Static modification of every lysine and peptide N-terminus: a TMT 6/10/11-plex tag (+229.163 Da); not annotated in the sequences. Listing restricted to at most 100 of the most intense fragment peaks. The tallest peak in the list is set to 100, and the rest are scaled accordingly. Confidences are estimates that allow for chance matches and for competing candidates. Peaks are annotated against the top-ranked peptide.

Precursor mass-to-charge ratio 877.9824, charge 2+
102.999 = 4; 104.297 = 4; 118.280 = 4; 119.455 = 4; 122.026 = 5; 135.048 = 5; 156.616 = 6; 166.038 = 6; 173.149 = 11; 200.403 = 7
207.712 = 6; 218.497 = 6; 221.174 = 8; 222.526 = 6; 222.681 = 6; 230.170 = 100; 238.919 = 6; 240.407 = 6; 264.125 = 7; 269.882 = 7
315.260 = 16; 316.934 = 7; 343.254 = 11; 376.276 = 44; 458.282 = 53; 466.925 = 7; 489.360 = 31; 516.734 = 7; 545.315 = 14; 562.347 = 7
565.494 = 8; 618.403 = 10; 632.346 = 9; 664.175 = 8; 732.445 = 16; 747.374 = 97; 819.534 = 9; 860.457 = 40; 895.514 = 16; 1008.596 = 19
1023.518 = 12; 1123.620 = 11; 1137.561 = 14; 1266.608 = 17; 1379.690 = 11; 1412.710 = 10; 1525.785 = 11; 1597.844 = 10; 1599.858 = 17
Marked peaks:
376.276,y1
489.360,y2
618.403,y3
732.445,y4
895.514,y5
1008.596,y6
1123.620,y7
1412.710,y10
343.254,b1
458.282,b2
545.315,b3
632.346,b4
747.374,b5
860.457,b6
1023.518,b7
1137.561,b8
1266.608,b9
1379.690,b10
315.260,a1
230.170,tag ion
Plausible peptides:
* LDSSDIYNELK [0.99]
Mods: only the fixed ones
Elemental formula: C72[13C]8H129N15[15N]2O26
Species: Canis lupus

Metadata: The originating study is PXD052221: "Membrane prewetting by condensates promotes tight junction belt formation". This one is from Canis lupus familiaris. The enzyme used for digestion was trypsin. Instrument for these spectra: Orbitrap Fusion Lumos.